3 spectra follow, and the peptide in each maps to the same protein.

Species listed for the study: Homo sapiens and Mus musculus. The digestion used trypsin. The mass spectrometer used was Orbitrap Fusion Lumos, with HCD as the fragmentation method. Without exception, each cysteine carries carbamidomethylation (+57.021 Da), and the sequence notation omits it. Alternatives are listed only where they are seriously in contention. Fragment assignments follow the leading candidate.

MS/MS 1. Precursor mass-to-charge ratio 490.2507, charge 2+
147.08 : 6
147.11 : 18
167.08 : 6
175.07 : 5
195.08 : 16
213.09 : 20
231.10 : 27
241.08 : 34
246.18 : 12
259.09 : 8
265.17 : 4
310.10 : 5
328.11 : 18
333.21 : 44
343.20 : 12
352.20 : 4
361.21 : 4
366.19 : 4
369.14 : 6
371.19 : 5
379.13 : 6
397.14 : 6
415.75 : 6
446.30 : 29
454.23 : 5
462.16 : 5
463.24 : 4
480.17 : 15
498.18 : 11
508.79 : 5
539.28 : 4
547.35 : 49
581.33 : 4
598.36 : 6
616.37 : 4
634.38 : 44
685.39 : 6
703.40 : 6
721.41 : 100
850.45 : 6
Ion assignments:
147.11,y1 +K
246.18,y2 +V
333.21,y3 +S
446.30,y4 +L
547.35,y5 +T
634.38,y6 +S
721.41,y7 +S
361.21,y7(2+)
850.45,y8 +E
259.09,b2 +EE
265.17,y5-H2O(2+)
616.37,y6-H2O
703.40,y7-H2O
352.20,y7-H2O(2+)
241.08,b2-H2O
328.11,b3-H2O
231.10,a2
147.08,int. SS-CO
175.07,int. SS
Match: EESSTLSVK
Conf.: 0.99

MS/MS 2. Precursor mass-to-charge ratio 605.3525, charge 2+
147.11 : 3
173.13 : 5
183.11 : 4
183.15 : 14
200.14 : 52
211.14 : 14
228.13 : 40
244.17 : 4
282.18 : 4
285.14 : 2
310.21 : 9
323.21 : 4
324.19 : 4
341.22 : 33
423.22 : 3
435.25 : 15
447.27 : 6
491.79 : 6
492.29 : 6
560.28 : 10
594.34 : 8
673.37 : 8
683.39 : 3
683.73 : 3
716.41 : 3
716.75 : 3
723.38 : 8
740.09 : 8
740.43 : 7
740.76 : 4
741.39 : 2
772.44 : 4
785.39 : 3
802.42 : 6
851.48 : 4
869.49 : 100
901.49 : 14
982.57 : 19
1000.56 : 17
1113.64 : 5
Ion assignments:
147.11,y1 +K
423.22,y3 +FE
560.28,y4 +H
673.37,y5 +L
772.44,y6 +V
869.49,y7 +P
435.25,y7(2+)
982.57,y8 +L
491.79,y8(2+)
228.13,b2 +NL
341.22,b3 +L
851.48,y7-H2O
323.21,b3-H2O
324.19,b3-NH3
200.14,a2
183.15,int. LP-CO
211.14,int. LP
285.14,int. HF
310.21,int. LPV
447.27,int. PVLH
594.34,int. PVLHF
723.38,int. PVLHFE
492.29,y8(2+)+i
Match: NLLPVLHFEK
Conf.: 0.99

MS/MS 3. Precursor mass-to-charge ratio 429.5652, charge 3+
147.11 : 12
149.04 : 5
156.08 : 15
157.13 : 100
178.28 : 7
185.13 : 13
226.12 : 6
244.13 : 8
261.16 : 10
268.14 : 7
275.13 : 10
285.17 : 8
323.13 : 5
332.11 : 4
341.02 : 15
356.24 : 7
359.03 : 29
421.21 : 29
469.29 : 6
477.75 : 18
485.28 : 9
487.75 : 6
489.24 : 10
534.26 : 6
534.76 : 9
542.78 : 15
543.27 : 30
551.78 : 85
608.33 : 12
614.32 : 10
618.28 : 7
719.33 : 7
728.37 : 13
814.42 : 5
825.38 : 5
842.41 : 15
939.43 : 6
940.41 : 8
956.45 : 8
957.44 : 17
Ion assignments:
147.11,y1 +K
261.16,y2 +N
489.24,y4 +NN
618.28,y5 +E
719.33,y6 +T
487.75,y8(2+) +RV
551.78,y9(2+) +Q
608.33,y10(2+) +I
185.13,b2 +AI
469.29,b4 +QR
244.13,y2-NH3
542.78,y9-H2O(2+)
543.27,y9-NH3(2+)
157.13,a2
285.17,int. QR
485.28,int. QRVT
Match: AIQRVTENNNK
Conf.: 0.99

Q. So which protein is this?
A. F-box only protein 5 (FBXO5, Q9UKT4, Homo sapiens).

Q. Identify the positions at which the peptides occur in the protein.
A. EESSTLSVK (38-46), NLLPVLHFEK (190-199), AIQRVTENNNK (298-308).

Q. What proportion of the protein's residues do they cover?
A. Coverage by residue: 30 of 447 (7%).